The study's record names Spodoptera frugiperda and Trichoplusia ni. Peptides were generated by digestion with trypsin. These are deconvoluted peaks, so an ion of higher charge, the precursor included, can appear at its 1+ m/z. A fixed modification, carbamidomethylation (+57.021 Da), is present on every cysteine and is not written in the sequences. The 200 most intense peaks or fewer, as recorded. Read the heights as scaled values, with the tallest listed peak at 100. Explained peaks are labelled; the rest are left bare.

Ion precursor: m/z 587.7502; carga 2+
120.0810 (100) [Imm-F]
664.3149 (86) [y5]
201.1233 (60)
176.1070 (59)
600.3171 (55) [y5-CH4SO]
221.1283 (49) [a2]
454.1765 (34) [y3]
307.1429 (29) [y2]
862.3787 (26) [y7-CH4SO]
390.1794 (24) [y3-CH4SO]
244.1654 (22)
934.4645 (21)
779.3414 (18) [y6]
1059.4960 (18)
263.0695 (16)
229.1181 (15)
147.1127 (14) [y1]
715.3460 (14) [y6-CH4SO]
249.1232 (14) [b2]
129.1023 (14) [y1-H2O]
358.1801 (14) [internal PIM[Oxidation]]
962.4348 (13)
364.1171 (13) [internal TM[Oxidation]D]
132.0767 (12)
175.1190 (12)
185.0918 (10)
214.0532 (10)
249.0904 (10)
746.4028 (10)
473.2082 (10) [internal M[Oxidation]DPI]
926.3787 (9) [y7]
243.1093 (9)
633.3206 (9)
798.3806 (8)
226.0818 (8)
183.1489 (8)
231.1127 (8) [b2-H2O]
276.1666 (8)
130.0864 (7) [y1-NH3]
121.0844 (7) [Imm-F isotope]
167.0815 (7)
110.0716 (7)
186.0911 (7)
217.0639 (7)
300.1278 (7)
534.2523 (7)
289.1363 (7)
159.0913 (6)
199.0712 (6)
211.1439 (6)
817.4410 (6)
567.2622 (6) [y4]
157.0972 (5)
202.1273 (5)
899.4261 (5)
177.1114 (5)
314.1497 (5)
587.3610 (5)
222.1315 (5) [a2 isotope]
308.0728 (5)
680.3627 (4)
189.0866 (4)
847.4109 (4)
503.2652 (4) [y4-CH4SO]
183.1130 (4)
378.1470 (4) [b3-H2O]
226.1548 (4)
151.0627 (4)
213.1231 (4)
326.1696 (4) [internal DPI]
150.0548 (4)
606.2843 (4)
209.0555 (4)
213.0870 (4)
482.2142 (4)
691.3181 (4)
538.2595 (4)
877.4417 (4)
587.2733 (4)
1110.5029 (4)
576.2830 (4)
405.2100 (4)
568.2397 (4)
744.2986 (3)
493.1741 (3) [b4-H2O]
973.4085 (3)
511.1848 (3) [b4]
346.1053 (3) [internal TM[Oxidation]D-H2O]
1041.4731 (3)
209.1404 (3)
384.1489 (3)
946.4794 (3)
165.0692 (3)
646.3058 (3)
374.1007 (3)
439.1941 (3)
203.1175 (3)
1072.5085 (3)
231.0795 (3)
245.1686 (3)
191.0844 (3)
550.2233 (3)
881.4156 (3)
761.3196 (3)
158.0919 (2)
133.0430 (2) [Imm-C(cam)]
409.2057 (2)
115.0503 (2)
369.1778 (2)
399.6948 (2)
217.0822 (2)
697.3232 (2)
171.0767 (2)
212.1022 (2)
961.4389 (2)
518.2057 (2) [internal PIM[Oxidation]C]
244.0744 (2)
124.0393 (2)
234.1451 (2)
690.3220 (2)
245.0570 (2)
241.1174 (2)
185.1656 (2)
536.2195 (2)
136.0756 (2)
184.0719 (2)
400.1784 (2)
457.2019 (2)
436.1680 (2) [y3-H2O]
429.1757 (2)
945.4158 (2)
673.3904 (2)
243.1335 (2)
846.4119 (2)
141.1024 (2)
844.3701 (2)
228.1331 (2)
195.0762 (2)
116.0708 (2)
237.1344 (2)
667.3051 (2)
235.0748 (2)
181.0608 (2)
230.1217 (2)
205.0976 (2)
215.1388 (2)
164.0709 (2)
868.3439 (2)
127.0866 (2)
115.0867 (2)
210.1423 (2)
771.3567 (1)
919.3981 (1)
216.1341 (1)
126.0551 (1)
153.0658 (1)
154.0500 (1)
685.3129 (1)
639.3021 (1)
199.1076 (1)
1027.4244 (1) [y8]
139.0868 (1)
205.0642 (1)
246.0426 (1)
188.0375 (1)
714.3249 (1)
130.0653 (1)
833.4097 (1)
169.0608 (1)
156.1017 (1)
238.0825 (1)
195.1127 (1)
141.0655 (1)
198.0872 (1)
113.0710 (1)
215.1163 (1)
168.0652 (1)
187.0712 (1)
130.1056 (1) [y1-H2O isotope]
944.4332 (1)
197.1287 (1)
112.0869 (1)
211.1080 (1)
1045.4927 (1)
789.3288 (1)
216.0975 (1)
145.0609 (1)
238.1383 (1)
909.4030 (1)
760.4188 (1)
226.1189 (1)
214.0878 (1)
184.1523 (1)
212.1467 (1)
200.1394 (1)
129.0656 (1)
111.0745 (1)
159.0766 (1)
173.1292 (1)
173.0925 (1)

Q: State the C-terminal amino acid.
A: Lysine, symbol K.

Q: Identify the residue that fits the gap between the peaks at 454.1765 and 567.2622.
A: Observed 113.0857, residue mass 113.0841, matched to leucine or isoleucine (L/I).

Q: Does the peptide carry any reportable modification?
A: Yes, specifically oxidation on M3 and oxidation on M7.

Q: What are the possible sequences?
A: FTM[Oxidation]DPIM[Oxidation]CK (prob. 99%)

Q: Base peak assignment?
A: Ion: Imm-F. m/z: 120.0810. Corresponds to the immonium ion of phenylalanine.

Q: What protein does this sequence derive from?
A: Valine--tRNA ligase (LOC118269317, A0A9R0DXX1, Spodoptera frugiperda), residues 257 to 265; it is shared, with other genes numbering 1.